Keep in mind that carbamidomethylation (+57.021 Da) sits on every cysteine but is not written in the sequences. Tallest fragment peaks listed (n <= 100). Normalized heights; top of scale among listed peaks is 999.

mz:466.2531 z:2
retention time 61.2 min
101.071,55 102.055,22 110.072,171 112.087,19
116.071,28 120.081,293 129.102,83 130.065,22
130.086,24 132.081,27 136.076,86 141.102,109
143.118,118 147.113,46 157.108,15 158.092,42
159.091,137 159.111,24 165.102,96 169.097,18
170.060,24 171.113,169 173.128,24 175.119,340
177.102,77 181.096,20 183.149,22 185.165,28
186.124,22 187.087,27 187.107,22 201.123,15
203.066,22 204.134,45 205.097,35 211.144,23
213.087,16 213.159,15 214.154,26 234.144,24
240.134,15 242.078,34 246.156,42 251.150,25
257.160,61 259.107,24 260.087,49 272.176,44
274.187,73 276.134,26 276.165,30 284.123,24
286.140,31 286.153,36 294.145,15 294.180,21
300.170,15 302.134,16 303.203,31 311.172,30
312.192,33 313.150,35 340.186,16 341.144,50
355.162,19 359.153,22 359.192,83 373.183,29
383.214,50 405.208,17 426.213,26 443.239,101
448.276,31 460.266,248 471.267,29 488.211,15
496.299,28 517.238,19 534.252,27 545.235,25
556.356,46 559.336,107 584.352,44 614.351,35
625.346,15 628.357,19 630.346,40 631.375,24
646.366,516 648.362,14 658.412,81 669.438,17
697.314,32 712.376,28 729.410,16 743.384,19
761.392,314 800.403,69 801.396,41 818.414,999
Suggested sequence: IGDSVWVR - 99%
PTMs: none | Elemental formula: C42H66N12O12 | Mass error: -0.7 ppm | Intensity explained: 58% | Cleavages seen: 7 of 7 | Precursor neutral mass: 930.492 Da | Order not fixed by the main ion series: none
Annotated peaks: 112.087 = immonium R-NH3, 143.118 = a2, 157.108 = y1-H2O, 158.092 = y1-NH3, 159.091 = immonium W, 159.111 = int SV-CO, 169.097 = int SV-H2O, 171.113 = b2, 175.119 = y1, 187.107 = int SV, 203.066 = int DS, 242.078 = int GDS-H2O, 257.160 = y2-NH3, 260.087 = int GDS, 274.187 = y2, 284.123 = int DSV-H2O, 286.140 = b3, 286.153 = int VW, 302.134 = int DSV, 355.162 = b4-H2O, 359.153 = int GDSV, 443.239 = y3-NH3, 460.266 = y3, 488.211 = int DSVW, 559.336 = y4, 628.357 = y5-H2O, 646.366 = y5, 743.384 = y6-H2O, 761.392 = y6, 800.403 = y7-H2O, 801.396 = y7-NH3, 818.414 = y7

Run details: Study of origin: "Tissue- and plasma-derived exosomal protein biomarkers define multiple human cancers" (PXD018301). Species listed for the study: Homo sapiens and Mus musculus. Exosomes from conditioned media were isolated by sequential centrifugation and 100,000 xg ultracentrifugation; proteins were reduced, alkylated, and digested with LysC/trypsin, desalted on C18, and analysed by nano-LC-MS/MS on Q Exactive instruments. Conditions of this sample: strain: Pan02 (pancreatic cancer cell line); material: exosomes from cell culture supernatant; extract: sequential ultracentrifugation, tryptic digest. The proteins had been digested by trypsin. Fragmentation was carried out by HCD.